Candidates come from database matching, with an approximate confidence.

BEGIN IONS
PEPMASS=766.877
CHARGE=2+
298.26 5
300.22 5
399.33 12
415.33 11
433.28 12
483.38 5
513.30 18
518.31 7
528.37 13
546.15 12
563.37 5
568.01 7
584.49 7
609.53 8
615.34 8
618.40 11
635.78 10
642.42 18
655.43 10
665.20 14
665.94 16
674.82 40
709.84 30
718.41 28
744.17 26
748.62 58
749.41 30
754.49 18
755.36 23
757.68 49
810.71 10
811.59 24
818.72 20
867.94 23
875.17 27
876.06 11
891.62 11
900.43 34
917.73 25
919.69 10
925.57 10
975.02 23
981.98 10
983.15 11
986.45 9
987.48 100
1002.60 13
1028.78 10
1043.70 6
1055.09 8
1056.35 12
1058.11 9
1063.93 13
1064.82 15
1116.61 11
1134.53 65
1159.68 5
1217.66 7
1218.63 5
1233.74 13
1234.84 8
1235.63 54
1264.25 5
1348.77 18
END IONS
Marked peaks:
- y2 +DR[Label:13C(6)15N(4)], 300.22
- y4 +NV, 513.30
- y5 +E, 642.42
- y7 +EE, 900.43
- y8 +S, 987.48
- y9 +F, 1134.53
- y9++, 568.01
- y10 +T, 1235.63
- y10++, 618.40
- y11++ +I, 674.82
- b3 +IAI, 298.26
- b8, 891.62
- b11 +ENV, 1233.74
- y10-H2O, 1217.66
- b5-H2O, 528.37
- b6-H2O, 615.34
- b9-H2O, 1002.60
- b10-H2O, 1116.61
- a5, 518.31
- b4 or y3, 399.33
- y11 or b12, 1348.77
- precursor-H2O++, 757.68
- b11 isotope, 1234.84
Matches:
1) IAITFSEEENVDR[Label:13C(6)15N(4)], probability 99%
Elemental formula: C59[13C]6H103N13[15N]4O25
Intensity explained: 46%
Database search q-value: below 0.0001
Species: Staphylococcus aureus
Measured neutral mass: 1531.739 Da

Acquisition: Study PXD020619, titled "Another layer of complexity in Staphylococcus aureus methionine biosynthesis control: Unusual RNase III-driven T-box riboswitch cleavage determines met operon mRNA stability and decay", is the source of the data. The sample was prepared from Staphylococcus aureus subsp. aureus str. Newman. The sample: strain: Newman; material: cells; medium: chemically defined medium without methionine; treatment: methionine addition after methionine deprivation; dose: 10 mM methionine. Enzymatic digestion was performed using trypsin. The fragment scans are low resolution (about ±0.5 m/z).